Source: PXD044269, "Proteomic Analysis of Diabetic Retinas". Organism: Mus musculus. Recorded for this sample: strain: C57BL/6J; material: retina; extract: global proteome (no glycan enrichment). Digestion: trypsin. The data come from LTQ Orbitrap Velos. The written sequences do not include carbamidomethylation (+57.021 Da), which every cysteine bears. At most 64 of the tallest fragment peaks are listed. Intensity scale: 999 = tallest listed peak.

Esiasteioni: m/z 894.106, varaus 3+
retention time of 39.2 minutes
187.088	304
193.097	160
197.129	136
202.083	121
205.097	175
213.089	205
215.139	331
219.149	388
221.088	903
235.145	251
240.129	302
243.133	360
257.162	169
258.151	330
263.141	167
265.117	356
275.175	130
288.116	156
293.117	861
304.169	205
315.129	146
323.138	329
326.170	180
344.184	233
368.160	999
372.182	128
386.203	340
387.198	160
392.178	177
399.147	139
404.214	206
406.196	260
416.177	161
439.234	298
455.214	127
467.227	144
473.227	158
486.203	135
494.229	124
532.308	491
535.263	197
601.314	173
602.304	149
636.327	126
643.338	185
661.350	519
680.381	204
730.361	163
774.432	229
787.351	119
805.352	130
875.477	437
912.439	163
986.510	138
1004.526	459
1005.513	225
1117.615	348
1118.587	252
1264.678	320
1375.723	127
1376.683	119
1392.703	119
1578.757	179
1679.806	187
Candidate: YGFVYELETGEQFLETIEKEQK (prob. 99%)
Chemical formula: C123H182N26O41
Share of listed intensity explained: 47%
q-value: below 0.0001
Source protein: Phosducin (Pdc, Q9QW08)
Precursor neutral mass: 2679.296 Da
Assigned peaks: 193.097 a2, 221.088 b2, 257.162 y2-H2O, 275.175 y2, 288.116 int(ETG), 315.129 int(GEQ), 368.160 b3, 386.203 y3-H2O, 392.178 int(VYE), 404.214 y3, 406.196 int(YEL), 416.177 int(TGEQ), 439.234 a4, 467.227 b4, 473.227 int(ELET), 532.308 y4, 643.338 y5-H2O, 661.350 y5, 774.432 y6, 875.477 y7, 986.510 y8-H2O, 1004.526 y8, 1117.615 y9, 1264.678 y10, 1375.723 y11-NH3